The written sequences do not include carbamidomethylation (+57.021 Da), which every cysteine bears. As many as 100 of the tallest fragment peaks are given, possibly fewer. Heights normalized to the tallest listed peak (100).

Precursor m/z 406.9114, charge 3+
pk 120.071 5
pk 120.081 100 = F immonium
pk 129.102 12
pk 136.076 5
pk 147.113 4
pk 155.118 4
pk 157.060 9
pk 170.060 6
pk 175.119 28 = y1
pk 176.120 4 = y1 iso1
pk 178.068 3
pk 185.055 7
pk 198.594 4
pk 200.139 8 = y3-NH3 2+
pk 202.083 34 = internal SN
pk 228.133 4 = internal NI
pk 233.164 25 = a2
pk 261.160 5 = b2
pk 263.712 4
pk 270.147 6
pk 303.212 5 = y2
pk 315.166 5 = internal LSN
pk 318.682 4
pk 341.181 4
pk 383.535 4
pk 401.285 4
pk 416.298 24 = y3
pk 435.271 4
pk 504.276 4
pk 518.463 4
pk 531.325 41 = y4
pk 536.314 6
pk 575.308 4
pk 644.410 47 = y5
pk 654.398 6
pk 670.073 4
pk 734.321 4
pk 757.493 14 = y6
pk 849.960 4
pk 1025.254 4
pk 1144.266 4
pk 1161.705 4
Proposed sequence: FLSNILDIKR (prob. 0.99)
Chemical formula: C56H95N15O15
Mass error: -0.7 ppm
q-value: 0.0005
From protein: Protocadherin Fat 2 (Fat2, Q5F226)
Location: 3656-3665
Protein's organism: Mus musculus
Neutral mass: 1217.712 Da
Order not fixed by the main ion series: F1-L2, S3-N4

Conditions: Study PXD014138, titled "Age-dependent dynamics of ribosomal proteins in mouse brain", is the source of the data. organism=Mus musculus. The sample: strain: CD-1 IGS. The protease used was trypsin. Instrument for these spectra: Orbitrap Fusion.